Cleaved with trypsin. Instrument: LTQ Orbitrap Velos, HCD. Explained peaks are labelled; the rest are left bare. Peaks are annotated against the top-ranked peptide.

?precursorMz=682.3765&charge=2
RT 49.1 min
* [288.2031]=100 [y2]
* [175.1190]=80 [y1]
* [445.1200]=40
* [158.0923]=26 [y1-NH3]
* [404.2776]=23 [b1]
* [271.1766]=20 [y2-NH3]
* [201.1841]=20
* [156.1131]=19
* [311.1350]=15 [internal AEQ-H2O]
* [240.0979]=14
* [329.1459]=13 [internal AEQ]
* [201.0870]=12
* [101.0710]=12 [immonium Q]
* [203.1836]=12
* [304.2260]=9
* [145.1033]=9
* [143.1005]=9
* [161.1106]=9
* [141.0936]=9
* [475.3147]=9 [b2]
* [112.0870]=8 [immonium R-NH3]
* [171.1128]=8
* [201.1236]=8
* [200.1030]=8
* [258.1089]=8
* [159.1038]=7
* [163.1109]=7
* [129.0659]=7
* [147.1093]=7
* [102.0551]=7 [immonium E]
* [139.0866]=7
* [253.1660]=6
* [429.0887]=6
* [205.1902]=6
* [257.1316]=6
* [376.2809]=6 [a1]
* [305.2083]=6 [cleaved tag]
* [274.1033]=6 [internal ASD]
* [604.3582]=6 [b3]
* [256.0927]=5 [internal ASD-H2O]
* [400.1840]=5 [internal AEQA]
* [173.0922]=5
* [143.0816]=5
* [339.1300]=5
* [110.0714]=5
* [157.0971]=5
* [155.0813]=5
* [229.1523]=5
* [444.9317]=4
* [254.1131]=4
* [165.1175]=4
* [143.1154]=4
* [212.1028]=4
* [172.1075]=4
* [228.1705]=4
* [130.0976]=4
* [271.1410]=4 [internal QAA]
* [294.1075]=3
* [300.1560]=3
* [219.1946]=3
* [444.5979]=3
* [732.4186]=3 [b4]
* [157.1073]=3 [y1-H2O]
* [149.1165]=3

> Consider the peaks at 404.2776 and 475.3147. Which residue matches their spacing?
They sit 71.0371 apart, and that matches alanine (A) (residue mass 71.0371).

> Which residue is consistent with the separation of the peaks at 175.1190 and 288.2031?
They sit 113.0841 apart, and that matches leucine or isoleucine (L/I) (residue mass 113.0841).

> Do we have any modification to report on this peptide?
Yes, the peptide has an iTRAQ 8-plex tag on the N-terminus.

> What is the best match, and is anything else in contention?
[iTRAQ8plex]-VAEQAASDLR (99%)